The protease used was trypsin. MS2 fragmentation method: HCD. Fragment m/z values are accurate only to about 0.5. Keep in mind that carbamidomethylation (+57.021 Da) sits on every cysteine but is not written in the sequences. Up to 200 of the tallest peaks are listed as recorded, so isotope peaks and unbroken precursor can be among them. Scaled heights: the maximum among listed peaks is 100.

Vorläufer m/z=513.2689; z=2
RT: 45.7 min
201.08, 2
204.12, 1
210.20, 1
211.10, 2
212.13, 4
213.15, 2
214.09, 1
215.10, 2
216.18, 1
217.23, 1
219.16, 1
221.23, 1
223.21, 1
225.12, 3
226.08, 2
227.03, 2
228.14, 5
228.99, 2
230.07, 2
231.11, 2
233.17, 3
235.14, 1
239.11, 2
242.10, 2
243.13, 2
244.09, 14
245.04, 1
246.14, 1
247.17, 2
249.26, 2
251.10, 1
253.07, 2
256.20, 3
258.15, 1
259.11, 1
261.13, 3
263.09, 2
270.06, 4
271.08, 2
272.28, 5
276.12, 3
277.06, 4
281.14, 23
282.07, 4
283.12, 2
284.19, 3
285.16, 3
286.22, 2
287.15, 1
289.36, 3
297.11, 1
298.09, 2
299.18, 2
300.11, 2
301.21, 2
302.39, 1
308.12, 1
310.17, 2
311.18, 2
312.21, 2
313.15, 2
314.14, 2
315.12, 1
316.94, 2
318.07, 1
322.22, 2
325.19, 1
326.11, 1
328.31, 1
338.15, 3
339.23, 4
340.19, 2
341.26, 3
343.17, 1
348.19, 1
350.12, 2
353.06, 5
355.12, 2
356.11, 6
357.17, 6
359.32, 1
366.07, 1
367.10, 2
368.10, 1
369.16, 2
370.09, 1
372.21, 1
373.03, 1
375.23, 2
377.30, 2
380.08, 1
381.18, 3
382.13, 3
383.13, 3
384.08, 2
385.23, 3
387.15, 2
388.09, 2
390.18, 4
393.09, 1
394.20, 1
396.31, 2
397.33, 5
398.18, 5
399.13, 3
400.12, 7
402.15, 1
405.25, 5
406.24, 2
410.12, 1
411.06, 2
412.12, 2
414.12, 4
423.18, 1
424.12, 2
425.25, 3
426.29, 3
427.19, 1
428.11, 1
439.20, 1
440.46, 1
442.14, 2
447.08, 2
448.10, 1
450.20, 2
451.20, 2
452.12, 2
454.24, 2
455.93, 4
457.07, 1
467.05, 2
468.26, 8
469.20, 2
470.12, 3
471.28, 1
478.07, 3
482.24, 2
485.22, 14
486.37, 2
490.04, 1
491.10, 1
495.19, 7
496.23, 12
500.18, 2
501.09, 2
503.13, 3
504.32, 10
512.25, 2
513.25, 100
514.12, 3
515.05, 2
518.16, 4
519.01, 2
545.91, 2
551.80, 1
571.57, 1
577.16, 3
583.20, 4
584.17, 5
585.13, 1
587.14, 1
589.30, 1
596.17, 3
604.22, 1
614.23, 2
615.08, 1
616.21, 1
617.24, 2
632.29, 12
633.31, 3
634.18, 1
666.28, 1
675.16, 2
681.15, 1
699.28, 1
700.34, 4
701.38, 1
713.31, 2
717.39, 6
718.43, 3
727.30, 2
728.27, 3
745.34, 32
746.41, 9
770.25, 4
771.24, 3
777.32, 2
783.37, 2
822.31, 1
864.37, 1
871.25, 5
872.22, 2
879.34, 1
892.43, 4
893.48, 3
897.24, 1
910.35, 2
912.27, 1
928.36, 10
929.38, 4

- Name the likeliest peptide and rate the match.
  KVQFEIFD
Assignment confidence: fairly confident

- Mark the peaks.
  211.10 (b2-17), 228.14 (b2), 281.14 (y2), 338.15 (b3-18), 339.23 (b3-17), 356.11 (b3), 394.20 (y3), 485.22 (b4-18), 486.37 (b4-18 13C), 504.32 (prec-18^2), 632.29 (b5), 633.31 (b5 13C), 745.34 (b6), 746.41 (b6 13C), 892.43 (b7), 893.48 (b7 13C)

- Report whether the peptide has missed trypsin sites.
  1 found, after K1.